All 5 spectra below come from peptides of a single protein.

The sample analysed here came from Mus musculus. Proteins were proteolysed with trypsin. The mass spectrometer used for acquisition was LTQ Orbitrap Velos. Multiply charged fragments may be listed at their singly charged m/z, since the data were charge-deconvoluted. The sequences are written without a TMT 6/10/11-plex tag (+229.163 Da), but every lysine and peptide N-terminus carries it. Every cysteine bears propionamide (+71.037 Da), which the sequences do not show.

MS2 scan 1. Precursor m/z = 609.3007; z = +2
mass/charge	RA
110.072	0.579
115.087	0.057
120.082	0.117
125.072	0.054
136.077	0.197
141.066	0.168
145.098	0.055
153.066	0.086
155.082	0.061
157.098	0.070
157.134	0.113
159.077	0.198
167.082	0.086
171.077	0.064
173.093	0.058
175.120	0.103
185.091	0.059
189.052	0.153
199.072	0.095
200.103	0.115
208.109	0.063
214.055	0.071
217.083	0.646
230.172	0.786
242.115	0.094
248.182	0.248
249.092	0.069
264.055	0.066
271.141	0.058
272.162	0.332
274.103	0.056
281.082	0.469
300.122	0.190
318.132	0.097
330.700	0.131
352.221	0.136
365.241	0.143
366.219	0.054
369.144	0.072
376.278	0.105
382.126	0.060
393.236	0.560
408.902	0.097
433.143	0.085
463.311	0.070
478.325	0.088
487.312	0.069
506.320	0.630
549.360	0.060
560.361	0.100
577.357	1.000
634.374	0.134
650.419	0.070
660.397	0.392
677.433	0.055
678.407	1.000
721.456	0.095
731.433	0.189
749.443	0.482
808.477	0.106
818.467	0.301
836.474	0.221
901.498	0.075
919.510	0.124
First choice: YLATASTM[Oxidation]D
Estimated probability: 99%
Competing matches: none
Interpreted peaks: y2 (281.082); y3 (382.126); b1 (393.236); b2 (506.320); b3 (577.357); b4 (678.407); b5 (749.443); b6 (836.474); y2-CH4SO (217.083); y3-CH4SO (318.132); b4-H2O (660.397); b5-H2O (731.433); b6-H2O (818.467); b7-H2O (919.510); a1 (365.241); a2 (478.325); a3 (549.360); a6 (808.477); int. AS-H2O (141.066); int. AT-CO (145.098); int. AT-H2O (155.082); int. AS (159.077); int. AT (173.093); int. TM[Oxidation] (249.092); imm. Y (136.077); cleaved tag (230.172)

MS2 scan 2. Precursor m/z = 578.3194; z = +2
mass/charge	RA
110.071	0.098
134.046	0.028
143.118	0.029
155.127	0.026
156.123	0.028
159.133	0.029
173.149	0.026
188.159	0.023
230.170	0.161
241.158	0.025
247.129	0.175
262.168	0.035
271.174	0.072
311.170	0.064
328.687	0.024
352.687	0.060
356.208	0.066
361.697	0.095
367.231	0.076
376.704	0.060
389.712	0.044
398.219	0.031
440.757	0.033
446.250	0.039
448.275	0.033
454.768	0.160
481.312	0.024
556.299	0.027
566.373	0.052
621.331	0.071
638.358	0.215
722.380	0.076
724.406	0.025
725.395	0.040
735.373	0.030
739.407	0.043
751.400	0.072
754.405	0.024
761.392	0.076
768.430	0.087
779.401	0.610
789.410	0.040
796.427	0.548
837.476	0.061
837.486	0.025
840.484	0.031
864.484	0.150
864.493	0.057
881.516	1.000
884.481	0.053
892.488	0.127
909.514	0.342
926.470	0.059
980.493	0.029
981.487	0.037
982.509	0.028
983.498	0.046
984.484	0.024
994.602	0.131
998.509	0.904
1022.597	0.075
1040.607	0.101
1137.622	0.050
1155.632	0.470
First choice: HRDTGILD
Estimated probability: 98%
Competing matches: none
Interpreted peaks: y1 (134.046); y2 (247.129); y7 (789.410); b1 (367.231); b3 (638.358); b4 (739.407); b5 (796.427); b6 (909.514); b7 (1022.597); b3-NH3 (621.331); b4-NH3 (722.380); b4-NH3^2 (361.697); b5-NH3 (779.401); b5-H2O^2 (389.712); b6-NH3 (892.488); b6-H2O^2 (446.250); a5 (768.430); a6 (881.516); a7 (994.602); precursor (1155.632); imm. H (110.071); cleaved tag (230.170)

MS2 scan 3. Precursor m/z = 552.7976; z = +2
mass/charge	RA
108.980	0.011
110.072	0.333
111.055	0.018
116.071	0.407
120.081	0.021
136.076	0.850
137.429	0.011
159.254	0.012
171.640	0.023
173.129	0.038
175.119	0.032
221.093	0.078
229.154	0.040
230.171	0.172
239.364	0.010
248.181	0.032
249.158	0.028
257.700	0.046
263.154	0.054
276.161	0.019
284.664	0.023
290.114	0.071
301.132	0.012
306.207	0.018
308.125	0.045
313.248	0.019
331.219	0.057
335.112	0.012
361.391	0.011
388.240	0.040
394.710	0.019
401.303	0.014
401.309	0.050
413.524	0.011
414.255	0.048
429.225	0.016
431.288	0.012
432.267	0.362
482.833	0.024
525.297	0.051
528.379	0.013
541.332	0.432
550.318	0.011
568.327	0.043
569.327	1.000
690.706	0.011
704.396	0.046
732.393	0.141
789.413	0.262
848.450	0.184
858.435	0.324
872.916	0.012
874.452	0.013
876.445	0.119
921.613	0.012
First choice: TTHYGSLP
Estimated probability: 99%
Competing matches: none
Interpreted peaks: y1 (116.071); y2 (229.154); b1 (331.219); b2 (432.267); b3 (569.327); b4 (732.393); b5 (789.413); b6 (876.445); b2-H2O (414.255); b6-H2O (858.435); a3 (541.332); a4 (704.396); a6 (848.450); int. YG (221.093); int. YGS-H2O (290.114); int. HY (301.132); int. YGS (308.125); imm. H (110.072); imm. Y (136.076); cleaved tag (230.171)

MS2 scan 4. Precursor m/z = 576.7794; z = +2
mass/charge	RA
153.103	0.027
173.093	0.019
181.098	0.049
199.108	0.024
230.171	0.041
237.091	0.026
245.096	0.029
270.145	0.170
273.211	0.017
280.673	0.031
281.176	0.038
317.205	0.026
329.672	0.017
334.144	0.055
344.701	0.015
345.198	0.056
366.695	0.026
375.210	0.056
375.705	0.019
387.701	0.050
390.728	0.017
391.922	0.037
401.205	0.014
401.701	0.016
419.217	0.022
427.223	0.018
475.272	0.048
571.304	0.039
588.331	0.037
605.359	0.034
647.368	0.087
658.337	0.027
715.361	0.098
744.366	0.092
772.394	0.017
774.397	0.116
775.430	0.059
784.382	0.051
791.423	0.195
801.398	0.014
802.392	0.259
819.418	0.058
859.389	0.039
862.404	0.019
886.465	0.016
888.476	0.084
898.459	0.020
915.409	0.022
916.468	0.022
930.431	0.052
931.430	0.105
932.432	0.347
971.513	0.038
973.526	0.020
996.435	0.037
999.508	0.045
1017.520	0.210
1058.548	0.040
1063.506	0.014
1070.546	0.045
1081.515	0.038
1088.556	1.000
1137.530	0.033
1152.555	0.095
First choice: DSRSGSPM[Oxidation]A
Estimated probability: 99%
Competing matches: none
Interpreted peaks: y2 (237.091); y3 (334.144); b1 (345.198); b3 (588.331); b5^2 (366.695); b6 (819.418); b7 (916.468); b8 (1063.506); y2-CH4SO (173.093); y3-CH4SO (270.145); y8-CH4SO (744.366); b3-NH3 (571.304); b4-NH3 (658.337); b4-NH3^2 (329.672); b5-NH3 (715.361); b6-NH3 (802.392); b6-H2O^2 (401.205); b6-NH3^2 (401.701); b7-H2O (898.459); b8-CH4SO (999.508); a1 (317.205); a6 (791.423); a7 (888.476); precursor (1152.555); cleaved tag (230.171)

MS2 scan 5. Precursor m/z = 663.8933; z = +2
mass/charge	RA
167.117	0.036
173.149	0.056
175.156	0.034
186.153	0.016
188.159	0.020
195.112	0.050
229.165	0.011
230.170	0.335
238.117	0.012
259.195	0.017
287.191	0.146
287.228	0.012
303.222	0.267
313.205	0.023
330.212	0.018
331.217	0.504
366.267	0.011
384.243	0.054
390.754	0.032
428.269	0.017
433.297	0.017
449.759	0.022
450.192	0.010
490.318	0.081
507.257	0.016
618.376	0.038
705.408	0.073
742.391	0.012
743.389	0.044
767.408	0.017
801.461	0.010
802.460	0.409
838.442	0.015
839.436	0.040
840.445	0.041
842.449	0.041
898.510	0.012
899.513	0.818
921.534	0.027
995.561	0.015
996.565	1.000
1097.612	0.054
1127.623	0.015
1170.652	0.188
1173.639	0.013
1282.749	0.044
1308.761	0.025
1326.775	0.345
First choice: TPPPSQGKG
Estimated probability: 99%
Competing matches: none
Interpreted peaks: y2 (433.297); y3 (490.318); y4 (618.376); y5 (705.408); y6 (802.460); y7 (899.513); y8 (996.565); b1 (331.217); b2 (428.269); a1 (303.222); precursor (1326.775); int. PP-CO (167.117); int. PP (195.112); int. PPPSQ (507.257); cleaved tag (230.170)

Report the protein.
Myelin basic protein (Mbp, P04370).

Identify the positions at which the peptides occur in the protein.
YLATASTMD (146-154), HRDTGILD (164-171), TTHYGSLP (196-203), TPPPSQGKG (229-237), DSRSGSPMA (240-248).

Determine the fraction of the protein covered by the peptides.
The covered part amounts to 43 of 250 residues (17%).